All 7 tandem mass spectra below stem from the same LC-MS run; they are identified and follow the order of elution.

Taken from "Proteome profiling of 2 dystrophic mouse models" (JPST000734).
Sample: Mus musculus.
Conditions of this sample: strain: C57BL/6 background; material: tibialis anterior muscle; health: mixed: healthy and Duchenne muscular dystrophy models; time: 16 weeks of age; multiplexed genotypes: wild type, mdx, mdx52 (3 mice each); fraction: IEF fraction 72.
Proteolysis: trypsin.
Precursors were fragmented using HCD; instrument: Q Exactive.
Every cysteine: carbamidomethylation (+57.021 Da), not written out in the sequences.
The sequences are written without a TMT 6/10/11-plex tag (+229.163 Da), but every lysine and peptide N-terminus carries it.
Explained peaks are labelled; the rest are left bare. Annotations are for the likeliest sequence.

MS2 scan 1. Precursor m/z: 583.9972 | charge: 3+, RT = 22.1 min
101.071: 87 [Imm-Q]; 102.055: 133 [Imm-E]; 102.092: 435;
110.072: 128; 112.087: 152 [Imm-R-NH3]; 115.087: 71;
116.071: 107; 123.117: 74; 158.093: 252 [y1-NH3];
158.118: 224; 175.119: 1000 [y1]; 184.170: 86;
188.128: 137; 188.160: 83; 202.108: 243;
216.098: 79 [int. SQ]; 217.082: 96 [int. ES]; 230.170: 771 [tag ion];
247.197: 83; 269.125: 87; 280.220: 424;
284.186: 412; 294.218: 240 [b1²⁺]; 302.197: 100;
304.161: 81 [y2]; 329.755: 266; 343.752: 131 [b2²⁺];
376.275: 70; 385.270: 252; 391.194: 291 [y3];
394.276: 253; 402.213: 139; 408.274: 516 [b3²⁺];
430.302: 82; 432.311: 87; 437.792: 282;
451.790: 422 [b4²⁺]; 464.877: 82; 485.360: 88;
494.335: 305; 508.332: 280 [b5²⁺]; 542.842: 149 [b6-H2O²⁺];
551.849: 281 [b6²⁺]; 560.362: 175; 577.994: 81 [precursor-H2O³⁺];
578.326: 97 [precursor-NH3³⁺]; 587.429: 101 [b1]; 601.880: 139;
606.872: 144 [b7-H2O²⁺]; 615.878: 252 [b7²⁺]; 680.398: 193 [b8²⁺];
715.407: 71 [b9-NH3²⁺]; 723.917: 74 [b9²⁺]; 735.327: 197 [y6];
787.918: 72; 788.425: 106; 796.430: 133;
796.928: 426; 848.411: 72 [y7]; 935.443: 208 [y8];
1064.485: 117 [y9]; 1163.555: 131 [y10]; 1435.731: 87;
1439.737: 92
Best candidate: KVESLSQESER 99%
Formula: C68[13C]8H130N18[15N]2O26
Calculated mass: 1748.9674 Da
Share of listed intensity explained: 53%
Source protein: Charged multivesicular body protein 7 (Chmp7, Q8R1T1)
Neutral mass: 1748.970 Da

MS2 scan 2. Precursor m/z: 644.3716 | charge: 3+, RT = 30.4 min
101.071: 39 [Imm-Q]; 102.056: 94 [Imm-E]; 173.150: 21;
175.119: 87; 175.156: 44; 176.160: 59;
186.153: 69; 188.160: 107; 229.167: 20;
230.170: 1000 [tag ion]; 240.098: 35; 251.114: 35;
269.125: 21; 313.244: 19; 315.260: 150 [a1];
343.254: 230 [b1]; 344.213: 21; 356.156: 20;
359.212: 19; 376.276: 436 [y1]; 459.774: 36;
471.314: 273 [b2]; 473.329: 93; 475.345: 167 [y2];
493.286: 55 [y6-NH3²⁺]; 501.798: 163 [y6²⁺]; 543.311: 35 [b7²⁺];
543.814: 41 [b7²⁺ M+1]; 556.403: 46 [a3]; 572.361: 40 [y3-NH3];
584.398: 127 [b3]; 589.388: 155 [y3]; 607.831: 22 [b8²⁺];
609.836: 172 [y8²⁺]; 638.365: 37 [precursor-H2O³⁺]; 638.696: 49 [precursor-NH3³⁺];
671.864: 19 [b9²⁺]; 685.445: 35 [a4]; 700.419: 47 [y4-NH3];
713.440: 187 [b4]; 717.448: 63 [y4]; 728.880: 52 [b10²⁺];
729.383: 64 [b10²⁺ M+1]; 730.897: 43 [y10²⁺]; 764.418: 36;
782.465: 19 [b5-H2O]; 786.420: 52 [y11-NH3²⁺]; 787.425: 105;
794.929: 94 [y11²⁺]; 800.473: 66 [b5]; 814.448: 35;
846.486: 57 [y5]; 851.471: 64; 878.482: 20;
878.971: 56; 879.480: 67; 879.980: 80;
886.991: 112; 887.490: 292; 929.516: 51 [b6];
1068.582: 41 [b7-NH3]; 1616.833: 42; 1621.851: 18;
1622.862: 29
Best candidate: LQLESEREQNVK 99%
Formula: C77[13C]8H145N21[15N]2O27
Calculated mass: 1930.0889 Da
Share of listed intensity explained: 72%
Source protein: Transport and Golgi organization protein 1 homolog (Mia3, Q8BI84)
Neutral mass: 1930.093 Da

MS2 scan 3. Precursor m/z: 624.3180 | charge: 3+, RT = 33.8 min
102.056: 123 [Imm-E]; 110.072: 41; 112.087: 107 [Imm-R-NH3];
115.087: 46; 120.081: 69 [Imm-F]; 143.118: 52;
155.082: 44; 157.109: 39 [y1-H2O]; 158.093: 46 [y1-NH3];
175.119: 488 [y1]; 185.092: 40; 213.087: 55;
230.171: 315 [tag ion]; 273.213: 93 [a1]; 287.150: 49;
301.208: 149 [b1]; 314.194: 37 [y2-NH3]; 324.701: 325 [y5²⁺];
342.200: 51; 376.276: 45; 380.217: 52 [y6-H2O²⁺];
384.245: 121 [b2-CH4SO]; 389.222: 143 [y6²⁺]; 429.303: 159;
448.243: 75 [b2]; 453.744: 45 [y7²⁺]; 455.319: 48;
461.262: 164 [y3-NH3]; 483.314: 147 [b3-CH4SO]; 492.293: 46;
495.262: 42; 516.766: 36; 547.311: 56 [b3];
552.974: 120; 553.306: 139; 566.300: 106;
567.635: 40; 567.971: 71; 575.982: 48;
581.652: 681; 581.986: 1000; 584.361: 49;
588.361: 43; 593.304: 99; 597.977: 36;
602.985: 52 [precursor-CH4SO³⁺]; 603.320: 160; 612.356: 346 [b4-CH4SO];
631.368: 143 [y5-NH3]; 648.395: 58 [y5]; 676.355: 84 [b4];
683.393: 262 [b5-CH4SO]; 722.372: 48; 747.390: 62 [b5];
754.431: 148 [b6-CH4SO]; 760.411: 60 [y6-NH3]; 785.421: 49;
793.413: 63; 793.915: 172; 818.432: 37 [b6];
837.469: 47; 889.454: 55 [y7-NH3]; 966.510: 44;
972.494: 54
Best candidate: AM(ox)VEAAM(ox)EEGIFRR 99%
Formula: C76[13C]4H132N21[15N]O25S2
Calculated mass: 1869.9280 Da
Share of listed intensity explained: 51%
Source protein: Voltage-dependent L-type calcium channel subunit alpha-1S (Cacna1s, Q02789)
Neutral mass: 1869.932 Da

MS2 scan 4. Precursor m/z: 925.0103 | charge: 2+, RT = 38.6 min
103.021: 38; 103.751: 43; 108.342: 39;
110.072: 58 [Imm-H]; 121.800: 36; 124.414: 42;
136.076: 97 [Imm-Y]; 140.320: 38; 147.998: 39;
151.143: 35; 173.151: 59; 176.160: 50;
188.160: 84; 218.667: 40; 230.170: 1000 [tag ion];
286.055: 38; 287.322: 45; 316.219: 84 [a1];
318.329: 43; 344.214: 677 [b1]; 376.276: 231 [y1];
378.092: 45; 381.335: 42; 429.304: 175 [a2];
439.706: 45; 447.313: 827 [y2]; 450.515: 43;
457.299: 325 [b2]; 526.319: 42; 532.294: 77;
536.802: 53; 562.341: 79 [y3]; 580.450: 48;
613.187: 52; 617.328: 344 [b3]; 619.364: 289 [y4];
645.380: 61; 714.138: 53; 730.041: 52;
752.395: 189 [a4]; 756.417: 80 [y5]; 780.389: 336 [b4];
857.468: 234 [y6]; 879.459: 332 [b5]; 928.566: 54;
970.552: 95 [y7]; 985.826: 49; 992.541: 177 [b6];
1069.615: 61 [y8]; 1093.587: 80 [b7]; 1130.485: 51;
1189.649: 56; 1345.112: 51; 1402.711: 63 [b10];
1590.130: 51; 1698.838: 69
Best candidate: NICYVITHGDAK 99%
Formula: C76[13C]8H135N19[15N]2O23S
Calculated mass: 1847.9969 Da
Share of listed intensity explained: 78%
Neutral mass: 1848.006 Da

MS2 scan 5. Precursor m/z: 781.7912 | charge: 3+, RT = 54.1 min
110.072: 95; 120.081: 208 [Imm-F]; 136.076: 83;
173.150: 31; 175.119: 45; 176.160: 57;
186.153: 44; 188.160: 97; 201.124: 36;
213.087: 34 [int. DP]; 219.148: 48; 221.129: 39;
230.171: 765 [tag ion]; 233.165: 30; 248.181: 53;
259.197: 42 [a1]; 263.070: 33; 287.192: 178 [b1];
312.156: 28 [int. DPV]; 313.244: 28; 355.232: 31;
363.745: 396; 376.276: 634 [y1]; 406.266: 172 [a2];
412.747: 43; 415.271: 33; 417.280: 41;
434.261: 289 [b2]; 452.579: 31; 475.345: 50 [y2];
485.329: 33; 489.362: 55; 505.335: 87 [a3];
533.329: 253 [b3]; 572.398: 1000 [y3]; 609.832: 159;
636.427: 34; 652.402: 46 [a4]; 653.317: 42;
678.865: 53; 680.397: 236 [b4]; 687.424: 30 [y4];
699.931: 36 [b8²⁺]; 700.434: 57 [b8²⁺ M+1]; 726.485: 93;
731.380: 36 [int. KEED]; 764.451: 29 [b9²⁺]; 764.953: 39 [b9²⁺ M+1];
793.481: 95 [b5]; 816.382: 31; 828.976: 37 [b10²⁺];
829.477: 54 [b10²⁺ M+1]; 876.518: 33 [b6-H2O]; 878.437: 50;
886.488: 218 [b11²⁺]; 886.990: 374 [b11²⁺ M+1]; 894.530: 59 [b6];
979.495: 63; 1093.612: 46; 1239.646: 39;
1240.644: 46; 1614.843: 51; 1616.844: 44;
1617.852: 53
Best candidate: GFVFITFKEEDPVK 99%
Formula: C104[13C]12H178N19[15N]3O28
Calculated mass: 2342.3495 Da
Share of listed intensity explained: 70%
Source protein: Heterogeneous nuclear ribonucleoprotein A/B (Hnrnpab, Q99020)
Neutral mass: 2342.352 Da

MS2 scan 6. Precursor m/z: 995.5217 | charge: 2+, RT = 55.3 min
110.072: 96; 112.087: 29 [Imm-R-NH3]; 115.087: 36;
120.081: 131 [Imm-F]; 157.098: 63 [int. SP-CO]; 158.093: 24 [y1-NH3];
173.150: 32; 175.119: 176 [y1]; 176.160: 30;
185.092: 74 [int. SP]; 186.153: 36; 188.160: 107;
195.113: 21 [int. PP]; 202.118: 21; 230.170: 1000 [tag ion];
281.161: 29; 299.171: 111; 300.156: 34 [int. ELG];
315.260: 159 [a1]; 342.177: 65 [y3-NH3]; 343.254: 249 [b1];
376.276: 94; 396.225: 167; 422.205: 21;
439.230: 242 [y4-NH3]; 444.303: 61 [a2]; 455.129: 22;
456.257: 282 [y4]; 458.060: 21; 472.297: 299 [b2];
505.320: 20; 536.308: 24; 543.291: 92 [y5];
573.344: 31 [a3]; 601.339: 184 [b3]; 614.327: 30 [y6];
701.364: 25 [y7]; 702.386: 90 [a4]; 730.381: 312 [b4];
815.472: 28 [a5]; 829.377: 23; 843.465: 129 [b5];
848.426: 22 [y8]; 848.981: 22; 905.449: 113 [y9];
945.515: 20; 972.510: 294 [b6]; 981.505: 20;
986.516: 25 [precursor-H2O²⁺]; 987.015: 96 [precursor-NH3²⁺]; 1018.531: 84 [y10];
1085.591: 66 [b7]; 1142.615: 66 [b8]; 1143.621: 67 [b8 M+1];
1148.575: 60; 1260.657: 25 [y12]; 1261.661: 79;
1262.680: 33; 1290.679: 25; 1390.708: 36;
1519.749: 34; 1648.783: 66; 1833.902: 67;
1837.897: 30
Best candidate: LEEELELGFSASPPSR 99%
Formula: C85[13C]4H141N20[15N]O30
Calculated mass: 1989.0258 Da
Share of listed intensity explained: 77%
Source protein: Titin (Ttn, A2ASS6)
Neutral mass: 1989.029 Da

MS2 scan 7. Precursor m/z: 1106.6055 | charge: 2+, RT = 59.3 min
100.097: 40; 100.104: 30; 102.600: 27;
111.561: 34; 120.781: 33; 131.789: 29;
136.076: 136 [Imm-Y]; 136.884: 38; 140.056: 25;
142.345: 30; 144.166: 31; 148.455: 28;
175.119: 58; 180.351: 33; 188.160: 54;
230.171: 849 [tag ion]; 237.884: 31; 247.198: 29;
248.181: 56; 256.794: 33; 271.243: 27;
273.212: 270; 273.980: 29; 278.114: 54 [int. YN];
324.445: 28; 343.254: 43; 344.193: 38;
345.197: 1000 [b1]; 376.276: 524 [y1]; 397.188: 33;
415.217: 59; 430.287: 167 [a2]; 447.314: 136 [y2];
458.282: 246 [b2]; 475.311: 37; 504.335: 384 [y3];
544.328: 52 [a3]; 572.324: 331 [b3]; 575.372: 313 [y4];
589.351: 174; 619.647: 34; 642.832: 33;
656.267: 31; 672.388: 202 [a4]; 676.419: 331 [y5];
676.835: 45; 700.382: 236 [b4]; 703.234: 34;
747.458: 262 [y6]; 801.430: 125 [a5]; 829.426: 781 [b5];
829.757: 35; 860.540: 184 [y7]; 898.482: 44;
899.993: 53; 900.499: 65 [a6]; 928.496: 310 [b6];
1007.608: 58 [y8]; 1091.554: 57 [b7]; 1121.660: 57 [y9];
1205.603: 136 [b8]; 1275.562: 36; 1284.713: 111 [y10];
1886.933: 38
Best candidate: DINQEVYNFLATAGAK 99%
Formula: C94[13C]8H160N22[15N]2O30
Calculated mass: 2211.1941 Da
Share of listed intensity explained: 80%
Source protein: Aconitate hydratase, mitochondrial (Aco2, Q99KI0)
Neutral mass: 2211.196 Da